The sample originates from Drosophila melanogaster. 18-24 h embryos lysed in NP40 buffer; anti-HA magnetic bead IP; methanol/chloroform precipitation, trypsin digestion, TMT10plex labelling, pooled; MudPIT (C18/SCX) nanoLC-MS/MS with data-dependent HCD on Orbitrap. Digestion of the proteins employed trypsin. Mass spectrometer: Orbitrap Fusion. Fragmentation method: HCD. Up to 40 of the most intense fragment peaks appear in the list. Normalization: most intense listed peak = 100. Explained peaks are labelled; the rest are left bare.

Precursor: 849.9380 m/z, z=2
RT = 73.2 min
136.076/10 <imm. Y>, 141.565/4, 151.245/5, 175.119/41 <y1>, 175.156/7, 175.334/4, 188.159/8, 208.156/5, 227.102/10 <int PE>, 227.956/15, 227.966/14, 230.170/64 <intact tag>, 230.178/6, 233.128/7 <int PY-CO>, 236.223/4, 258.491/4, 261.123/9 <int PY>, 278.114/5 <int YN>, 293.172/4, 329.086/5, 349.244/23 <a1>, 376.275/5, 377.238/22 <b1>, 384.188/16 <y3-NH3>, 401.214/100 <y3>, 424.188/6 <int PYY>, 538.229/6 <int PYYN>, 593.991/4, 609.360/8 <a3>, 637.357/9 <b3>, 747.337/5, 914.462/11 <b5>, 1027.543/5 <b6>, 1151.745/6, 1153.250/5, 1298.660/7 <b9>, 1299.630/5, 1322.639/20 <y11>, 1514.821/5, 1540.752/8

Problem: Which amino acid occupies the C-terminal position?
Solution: Residue: arginine (R).

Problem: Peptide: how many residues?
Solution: Peptide length = 12 residues.

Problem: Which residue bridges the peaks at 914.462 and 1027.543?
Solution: Measured gap 113.081 versus residue mass 113.084: a match to leucine or isoleucine (L/I).

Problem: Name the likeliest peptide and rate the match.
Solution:
* (tmt)-FPYYNIVGDPER 0.99